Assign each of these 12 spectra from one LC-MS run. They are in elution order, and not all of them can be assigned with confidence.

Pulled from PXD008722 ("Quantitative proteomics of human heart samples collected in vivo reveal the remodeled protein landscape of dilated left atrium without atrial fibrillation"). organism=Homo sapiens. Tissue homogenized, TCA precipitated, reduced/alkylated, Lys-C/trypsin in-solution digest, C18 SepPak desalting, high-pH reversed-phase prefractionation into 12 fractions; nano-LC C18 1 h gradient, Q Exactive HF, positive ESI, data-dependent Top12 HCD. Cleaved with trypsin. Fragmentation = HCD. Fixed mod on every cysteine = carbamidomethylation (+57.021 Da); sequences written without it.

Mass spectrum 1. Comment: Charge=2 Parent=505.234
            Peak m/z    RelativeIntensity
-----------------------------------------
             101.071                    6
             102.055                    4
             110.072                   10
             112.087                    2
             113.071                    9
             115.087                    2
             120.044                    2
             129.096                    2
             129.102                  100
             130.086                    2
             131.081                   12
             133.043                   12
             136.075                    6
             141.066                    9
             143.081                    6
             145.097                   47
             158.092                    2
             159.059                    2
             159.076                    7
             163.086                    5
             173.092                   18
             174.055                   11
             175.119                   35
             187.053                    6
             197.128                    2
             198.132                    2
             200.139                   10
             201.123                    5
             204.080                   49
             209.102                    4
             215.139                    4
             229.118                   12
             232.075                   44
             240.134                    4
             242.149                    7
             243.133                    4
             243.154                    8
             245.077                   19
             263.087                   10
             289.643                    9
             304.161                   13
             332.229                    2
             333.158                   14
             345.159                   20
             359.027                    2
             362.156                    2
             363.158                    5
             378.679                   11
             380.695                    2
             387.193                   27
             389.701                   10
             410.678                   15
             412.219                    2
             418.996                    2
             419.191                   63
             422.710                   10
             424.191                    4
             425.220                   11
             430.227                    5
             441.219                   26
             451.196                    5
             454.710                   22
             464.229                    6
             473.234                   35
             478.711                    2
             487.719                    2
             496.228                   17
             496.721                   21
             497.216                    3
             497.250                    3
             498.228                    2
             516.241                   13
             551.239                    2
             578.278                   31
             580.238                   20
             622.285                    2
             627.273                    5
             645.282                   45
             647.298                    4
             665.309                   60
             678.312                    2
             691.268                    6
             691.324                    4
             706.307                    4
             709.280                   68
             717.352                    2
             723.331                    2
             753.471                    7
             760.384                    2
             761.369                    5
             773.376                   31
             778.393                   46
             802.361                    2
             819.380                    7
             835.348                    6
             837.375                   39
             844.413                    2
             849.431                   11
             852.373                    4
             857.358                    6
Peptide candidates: no peptide assigned

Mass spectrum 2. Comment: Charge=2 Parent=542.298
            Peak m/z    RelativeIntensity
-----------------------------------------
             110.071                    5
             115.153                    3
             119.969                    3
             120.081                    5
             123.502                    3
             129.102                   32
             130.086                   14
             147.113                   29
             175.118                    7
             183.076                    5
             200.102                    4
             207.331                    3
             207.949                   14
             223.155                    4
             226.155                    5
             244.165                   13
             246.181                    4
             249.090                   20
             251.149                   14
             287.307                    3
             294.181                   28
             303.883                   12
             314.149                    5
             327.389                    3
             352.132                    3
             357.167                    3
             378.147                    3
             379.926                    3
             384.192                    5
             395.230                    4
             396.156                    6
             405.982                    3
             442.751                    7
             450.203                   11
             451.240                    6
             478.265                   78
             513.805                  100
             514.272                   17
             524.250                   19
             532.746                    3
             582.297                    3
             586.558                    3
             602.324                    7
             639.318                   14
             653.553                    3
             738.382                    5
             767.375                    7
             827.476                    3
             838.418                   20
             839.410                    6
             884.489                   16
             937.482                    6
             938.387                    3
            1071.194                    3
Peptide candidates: {"AQGPKGGGNAVK": "90%"}
Chemical formula: C45H78N16O15
Fragment matches: 147.113 (y1); 246.181 (y2); 602.324 (y7); 827.476 (y9); 884.489 (y10); 442.751 (y10++); 200.102 (b2); 767.375 (b9); 384.192 (b9++); 838.418 (b10); 937.482 (b11); 129.102 (y1-H2O); 130.086 (y1-NH3); 183.076 (b2-NH3)

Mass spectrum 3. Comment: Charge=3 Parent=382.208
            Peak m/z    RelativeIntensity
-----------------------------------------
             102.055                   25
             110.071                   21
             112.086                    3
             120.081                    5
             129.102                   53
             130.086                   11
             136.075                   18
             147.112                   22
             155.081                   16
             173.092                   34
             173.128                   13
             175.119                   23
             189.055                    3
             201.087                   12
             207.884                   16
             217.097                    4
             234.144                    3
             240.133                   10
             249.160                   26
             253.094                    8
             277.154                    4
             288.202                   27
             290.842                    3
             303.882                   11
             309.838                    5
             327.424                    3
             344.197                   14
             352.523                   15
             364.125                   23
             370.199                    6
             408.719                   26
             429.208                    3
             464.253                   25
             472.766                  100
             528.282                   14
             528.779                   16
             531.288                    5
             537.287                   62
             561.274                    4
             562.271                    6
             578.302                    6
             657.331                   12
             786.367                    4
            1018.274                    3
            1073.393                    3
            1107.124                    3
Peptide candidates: {"AEKERNELR": "98%"}
Chemical formula: C46H81N17O17
Fragment matches: 175.119 (y1); 288.202 (y2); 531.288 (y4); 344.197 (y5++); 408.719 (y6++); 472.766 (y7++); 537.287 (y8++); 201.087 (b2); 429.208 (b7++); 464.253 (y7-NH3++); 528.282 (y8-H2O++); 528.779 (y8-NH3++); 173.092 (a2); 102.055 (imm E); 112.086 (imm R-NH3)

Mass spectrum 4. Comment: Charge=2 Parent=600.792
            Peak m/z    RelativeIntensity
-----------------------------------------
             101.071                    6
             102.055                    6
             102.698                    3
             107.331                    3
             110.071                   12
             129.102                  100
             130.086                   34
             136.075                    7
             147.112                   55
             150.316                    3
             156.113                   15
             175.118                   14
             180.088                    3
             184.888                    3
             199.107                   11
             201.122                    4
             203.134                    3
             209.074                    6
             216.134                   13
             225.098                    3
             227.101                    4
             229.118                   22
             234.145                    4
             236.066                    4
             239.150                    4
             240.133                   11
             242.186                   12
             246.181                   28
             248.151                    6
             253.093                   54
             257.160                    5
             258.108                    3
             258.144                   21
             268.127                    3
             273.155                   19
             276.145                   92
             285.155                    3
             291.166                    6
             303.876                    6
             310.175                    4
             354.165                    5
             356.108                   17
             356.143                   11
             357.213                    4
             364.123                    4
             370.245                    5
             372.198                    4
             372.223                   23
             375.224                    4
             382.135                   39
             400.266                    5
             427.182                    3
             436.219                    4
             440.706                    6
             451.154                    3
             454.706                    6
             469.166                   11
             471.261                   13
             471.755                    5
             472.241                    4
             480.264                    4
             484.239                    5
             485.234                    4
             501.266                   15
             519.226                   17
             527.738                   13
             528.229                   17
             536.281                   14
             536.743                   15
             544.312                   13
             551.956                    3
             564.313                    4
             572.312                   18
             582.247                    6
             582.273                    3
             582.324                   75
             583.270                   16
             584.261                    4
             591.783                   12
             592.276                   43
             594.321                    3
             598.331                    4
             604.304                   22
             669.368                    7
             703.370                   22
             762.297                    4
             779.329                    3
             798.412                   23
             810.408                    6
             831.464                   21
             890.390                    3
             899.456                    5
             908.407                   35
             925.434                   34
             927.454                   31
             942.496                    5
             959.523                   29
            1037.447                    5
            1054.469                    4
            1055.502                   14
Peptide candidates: no reliable match

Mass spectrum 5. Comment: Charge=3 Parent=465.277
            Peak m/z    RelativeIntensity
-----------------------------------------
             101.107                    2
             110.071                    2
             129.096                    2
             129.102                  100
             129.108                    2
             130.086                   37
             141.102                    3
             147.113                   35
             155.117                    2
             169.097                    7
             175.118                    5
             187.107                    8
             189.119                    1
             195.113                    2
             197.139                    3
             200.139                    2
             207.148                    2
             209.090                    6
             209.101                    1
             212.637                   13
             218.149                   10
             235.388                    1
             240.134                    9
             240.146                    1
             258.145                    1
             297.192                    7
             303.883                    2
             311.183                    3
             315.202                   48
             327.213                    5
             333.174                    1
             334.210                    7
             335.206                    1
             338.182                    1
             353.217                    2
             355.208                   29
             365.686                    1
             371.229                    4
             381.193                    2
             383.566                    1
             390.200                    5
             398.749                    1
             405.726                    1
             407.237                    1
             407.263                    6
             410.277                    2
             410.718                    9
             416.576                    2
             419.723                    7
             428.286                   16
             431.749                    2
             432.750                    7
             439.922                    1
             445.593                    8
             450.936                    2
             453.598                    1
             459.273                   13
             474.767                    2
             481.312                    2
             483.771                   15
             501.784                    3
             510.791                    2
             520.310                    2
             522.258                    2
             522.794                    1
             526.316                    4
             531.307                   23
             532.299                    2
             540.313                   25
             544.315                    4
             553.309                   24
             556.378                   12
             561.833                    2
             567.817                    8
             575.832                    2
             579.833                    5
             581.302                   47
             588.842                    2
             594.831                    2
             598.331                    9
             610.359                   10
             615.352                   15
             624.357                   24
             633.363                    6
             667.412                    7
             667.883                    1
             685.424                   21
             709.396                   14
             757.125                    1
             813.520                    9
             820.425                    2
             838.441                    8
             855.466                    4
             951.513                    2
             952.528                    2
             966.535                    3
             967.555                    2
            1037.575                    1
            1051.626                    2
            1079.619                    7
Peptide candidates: unknown

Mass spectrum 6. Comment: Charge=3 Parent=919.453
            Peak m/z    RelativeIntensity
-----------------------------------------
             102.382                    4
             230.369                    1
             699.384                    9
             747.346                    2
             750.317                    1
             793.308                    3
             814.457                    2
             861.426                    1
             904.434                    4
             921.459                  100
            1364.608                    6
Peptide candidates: no reliable match

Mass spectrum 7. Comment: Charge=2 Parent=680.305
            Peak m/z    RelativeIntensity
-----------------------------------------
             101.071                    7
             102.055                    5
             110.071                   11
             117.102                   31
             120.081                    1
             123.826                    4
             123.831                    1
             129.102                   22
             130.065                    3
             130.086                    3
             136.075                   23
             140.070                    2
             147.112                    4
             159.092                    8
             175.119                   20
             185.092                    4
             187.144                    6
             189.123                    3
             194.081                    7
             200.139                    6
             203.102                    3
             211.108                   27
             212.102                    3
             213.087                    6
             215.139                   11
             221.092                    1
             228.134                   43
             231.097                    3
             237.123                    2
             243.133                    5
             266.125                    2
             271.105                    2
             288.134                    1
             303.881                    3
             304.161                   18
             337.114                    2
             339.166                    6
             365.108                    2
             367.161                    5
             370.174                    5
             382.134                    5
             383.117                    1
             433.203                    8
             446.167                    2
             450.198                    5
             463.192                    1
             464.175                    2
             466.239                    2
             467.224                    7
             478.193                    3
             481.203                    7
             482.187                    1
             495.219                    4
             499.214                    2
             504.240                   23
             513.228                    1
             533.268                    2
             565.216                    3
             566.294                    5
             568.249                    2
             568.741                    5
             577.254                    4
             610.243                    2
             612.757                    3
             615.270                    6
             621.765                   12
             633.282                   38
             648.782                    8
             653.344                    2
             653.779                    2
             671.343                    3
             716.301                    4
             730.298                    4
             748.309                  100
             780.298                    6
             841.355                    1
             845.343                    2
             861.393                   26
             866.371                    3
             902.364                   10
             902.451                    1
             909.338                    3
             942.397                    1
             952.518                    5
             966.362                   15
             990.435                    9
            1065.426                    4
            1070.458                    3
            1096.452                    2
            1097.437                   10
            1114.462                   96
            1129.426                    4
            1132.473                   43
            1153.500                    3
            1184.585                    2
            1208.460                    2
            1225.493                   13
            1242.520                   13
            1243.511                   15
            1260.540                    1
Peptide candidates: none found

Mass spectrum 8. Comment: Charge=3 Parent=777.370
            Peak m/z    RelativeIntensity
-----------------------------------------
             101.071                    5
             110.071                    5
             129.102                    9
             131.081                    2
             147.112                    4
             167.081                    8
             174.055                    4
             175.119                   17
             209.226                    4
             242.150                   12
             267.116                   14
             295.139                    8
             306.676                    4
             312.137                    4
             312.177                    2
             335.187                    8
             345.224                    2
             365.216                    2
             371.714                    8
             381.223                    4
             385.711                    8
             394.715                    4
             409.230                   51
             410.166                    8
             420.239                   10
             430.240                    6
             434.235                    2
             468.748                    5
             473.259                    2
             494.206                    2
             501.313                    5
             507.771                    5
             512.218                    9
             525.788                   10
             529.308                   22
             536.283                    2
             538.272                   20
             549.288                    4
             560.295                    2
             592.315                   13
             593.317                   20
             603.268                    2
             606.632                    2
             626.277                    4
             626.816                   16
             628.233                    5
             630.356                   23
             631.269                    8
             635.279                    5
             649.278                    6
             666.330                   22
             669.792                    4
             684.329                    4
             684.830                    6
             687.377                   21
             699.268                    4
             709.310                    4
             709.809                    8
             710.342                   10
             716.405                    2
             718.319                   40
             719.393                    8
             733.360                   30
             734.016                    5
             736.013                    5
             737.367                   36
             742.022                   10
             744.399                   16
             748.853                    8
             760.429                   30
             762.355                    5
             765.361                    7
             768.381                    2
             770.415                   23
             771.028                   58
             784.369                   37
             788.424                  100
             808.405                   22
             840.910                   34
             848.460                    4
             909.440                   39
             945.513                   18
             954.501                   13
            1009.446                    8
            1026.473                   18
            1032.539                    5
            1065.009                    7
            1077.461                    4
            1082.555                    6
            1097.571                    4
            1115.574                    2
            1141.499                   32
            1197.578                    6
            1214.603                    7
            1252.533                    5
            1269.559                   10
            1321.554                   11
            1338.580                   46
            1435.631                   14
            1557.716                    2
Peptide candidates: no peptide assigned

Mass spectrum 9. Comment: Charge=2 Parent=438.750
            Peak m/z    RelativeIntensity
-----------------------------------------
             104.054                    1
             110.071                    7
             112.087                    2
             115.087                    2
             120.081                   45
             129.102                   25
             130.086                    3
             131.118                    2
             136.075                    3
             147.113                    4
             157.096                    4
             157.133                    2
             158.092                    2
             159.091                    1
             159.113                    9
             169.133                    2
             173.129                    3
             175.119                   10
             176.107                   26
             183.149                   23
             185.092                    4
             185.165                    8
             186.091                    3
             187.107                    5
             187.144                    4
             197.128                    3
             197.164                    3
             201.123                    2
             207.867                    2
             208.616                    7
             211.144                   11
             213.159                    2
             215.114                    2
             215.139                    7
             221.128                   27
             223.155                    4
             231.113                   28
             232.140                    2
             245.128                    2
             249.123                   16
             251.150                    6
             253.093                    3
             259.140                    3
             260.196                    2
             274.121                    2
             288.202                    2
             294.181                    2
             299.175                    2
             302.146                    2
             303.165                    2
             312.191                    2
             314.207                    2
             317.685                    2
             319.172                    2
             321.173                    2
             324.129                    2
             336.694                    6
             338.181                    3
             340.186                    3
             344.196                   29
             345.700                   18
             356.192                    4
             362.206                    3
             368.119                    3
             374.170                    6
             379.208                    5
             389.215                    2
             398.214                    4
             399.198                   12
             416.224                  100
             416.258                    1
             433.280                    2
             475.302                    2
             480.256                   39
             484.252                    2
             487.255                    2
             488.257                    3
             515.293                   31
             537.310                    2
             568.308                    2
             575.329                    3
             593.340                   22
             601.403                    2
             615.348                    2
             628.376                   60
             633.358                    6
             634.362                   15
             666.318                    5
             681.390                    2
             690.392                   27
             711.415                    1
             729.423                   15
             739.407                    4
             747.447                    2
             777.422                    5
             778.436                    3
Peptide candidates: {"FTLVPSGR": "99%"}
Chemical formula: C40H65N11O11
Fragment matches: 175.119 (y1); 232.140 (y2); 319.172 (y3); 416.224 (y4); 208.616 (y4++); 515.293 (y5); 628.376 (y6); 729.423 (y7); 249.123 (b2); 362.206 (b3); 158.092 (y1-NH3); 215.114 (y2-NH3); 302.146 (y3-NH3); 398.214 (y4-H2O); 399.198 (y4-NH3); 711.415 (y7-H2O); 231.113 (b2-H2O); 344.196 (b3-H2O); 221.128 (a2); 157.096 (internal PS-CO); 169.133 (internal VP-CO); 185.092 (internal PS); 185.165 (internal LV-CO); 187.144 (internal TL-CO); 197.128 (internal VP); 213.159 (internal LV); 215.139 (internal TL); 314.207 (internal TLV); 112.087 (imm R-NH3); 120.081 (imm F)
Likely interfering peptide: VSPLTFGR (2+), giving 187.107 (b2); 379.208 (y3); 480.256 (y4); 593.340 (y5); 690.392 (y6); 777.422 (y7)

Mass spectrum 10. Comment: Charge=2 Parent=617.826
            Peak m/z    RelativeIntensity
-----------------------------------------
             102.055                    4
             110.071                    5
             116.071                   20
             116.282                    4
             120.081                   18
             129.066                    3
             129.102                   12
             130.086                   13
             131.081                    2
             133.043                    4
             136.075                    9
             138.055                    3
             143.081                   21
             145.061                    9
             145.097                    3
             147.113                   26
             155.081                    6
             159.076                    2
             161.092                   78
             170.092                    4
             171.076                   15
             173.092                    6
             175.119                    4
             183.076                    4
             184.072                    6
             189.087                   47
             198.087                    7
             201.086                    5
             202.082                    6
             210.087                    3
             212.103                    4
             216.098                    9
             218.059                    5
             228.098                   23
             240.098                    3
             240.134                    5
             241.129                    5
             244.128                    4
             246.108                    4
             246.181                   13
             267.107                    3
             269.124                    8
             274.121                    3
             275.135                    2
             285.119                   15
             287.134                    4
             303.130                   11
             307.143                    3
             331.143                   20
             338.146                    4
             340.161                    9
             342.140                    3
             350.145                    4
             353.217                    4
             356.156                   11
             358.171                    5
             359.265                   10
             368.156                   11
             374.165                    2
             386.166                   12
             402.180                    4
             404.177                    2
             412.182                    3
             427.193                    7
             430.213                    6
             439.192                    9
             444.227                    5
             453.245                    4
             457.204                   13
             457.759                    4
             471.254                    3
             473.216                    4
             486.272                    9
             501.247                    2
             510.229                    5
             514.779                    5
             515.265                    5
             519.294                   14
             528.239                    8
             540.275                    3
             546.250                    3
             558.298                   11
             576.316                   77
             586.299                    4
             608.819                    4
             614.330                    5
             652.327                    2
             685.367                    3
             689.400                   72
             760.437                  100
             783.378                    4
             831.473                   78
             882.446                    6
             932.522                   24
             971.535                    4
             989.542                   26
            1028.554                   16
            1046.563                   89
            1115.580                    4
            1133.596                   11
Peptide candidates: {"TSNKDVCAVLK": "35%"}
Fragment matches: 147.113 (y1); 359.265 (y3); 689.400 (y6); 932.522 (y8); 1046.563 (y9); 1133.596 (y10); 189.087 (b2); 303.130 (b3); 546.250 (b5); 129.102 (y1-H2O); 130.086 (y1-NH3); 457.759 (y8-H2O++); 1028.554 (y9-H2O); 514.779 (y9-H2O++); 1115.580 (y10-H2O); 558.298 (y10-H2O++); 171.076 (b2-H2O); 285.119 (b3-H2O); 528.239 (b5-H2O); 161.092 (a2); 275.135 (a3); 608.819 (precursor-H2O++); 331.143 (internal VCA); 358.171 (internal NKD); 430.213 (internal VCAV); 444.227 (internal CAVL); 133.043 (imm C(cam))

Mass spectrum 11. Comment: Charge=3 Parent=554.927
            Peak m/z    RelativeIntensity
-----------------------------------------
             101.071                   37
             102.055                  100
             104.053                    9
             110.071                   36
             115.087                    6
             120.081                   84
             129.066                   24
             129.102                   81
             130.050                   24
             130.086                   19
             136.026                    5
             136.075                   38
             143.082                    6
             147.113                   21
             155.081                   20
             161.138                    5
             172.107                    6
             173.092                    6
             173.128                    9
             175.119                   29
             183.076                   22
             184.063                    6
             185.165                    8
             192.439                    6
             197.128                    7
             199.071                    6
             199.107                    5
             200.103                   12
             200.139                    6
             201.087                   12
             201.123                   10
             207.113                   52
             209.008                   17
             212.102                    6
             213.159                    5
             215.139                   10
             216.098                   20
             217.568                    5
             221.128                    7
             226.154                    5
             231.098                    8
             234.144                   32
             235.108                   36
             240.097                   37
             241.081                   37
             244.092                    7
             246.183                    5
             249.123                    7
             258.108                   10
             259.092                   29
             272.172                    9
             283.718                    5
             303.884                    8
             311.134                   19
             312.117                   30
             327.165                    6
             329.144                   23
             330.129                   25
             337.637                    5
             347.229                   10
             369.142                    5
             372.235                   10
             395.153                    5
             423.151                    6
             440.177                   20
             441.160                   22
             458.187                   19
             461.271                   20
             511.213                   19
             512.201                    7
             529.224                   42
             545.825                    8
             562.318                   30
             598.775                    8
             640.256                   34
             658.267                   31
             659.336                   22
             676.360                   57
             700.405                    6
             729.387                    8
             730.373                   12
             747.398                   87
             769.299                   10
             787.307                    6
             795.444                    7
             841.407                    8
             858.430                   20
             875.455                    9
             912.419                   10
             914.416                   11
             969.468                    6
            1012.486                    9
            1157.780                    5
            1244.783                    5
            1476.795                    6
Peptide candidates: not identified

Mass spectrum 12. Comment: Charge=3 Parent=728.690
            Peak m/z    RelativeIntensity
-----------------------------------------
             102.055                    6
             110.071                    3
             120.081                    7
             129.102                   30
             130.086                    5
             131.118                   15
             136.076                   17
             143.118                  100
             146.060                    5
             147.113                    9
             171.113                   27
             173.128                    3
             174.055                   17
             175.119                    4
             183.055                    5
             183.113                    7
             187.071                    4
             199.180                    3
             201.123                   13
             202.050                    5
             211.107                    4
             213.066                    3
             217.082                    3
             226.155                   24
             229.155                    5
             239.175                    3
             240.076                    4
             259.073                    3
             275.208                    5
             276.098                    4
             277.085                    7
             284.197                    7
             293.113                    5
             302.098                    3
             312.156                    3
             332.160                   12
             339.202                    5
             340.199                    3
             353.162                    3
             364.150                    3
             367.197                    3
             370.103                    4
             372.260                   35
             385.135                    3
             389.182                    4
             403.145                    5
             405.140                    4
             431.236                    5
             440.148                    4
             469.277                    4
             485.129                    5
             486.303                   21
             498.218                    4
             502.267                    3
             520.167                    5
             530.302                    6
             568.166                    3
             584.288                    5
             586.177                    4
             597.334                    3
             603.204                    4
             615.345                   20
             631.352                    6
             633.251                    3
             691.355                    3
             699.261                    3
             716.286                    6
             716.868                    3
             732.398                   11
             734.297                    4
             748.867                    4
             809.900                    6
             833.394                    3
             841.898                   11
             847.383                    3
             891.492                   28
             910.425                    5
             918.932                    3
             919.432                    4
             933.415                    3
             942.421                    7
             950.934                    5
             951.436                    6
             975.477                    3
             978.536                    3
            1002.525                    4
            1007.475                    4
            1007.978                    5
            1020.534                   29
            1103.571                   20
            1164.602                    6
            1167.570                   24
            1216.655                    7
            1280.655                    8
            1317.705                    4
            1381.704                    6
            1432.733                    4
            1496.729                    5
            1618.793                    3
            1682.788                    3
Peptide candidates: none found